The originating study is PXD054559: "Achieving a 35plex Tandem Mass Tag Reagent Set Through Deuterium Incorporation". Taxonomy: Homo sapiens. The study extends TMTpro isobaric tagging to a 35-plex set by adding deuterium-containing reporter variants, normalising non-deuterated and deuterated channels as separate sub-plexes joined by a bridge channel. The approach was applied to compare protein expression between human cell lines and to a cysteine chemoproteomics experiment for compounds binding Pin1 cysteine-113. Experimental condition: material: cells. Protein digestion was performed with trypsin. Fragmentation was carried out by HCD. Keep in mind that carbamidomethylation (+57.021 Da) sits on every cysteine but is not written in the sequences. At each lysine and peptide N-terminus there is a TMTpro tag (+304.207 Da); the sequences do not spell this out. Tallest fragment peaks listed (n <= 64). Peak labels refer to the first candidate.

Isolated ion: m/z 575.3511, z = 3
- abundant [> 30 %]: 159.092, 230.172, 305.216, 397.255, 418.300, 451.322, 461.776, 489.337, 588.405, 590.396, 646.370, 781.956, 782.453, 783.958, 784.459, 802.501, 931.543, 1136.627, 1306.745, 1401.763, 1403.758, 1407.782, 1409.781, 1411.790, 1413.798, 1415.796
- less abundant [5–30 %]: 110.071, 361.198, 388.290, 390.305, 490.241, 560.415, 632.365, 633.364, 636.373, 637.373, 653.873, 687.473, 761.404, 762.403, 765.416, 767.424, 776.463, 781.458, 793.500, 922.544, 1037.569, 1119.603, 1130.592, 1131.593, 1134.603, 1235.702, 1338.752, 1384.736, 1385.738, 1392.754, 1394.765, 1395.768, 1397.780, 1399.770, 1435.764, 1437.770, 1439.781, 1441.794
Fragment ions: b2 489.337, b5 802.501, y4²⁺ 461.776, b3 588.405, y3²⁺ 397.255, b1 418.300, y1 451.322, cleaved tag 305.216, immonium W 159.092, y2-NH3 590.396, b6 931.543, y8 1306.745, b4 687.473, y7 1235.702, a1 390.305, y4 922.544, y5 1037.569, y6-NH3 1119.603, y3 793.500, y8²⁺ 653.873, a3 560.415
Best candidate: LAVVDEWRK [99%]
Chemical formula: C67[13C]14H132N16[15N]4O20; Mass error: +2.1 ppm; Explained intensity: 37%; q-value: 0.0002; Observed mass: 1723.031 Da